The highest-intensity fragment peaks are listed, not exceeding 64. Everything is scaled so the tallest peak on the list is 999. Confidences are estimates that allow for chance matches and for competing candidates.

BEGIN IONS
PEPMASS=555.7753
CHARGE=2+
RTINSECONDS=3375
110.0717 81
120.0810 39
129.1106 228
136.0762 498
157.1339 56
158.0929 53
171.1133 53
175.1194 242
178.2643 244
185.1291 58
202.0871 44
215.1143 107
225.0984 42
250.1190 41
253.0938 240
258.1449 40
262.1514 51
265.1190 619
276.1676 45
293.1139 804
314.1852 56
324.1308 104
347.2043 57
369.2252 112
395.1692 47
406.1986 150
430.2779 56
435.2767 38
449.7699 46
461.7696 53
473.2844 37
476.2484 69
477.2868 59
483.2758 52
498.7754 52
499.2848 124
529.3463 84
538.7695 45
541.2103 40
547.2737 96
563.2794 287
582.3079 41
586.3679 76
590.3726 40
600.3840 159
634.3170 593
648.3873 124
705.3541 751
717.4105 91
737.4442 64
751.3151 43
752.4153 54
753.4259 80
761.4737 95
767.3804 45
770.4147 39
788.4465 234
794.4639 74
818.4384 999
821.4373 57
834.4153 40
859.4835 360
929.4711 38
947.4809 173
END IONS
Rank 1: YELAASEATR
Conf.: 99%
PTMs: none
Chemical formula: C47H75N13O18
Mass error: +0.7 ppm
Intensity explained: 58%
Bond coverage: 9 of 9
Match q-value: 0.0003
Protein: Aldose 1-epimerase protein (RHE_PB00010, Q2K1T9)
Taxon: Rhizobium etli
Observed mass: 1109.536 Da
Annotated peaks: {"136.0762": "immonium Y", "157.1339": "internal-LA-CO", "158.0929": "y1-NH3", "175.1194": "y1", "185.1291": "internal-LA", "265.1190": "a2", "276.1676": "y2", "293.1139": "b2", "347.2043": "y3", "406.1986": "b3", "476.2484": "y4", "563.2794": "y5", "634.3170": "y6", "705.3541": "y7", "818.4384": "y8", "929.4711": "y9-H2O", "947.4809": "y9"}

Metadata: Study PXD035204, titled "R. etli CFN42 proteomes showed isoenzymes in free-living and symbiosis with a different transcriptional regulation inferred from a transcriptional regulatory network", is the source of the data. organism=Rhizobium etli CFN 42. Sample conditions: strain: CFN42; material: free-living cells; setting: free-living culture; time: 6 h growth; medium: minimal medium with ammonium chloride and succinate. The proteins had been digested by trypsin. Tandem mass spectra were obtained on LTQ by means of HCD fragmentation.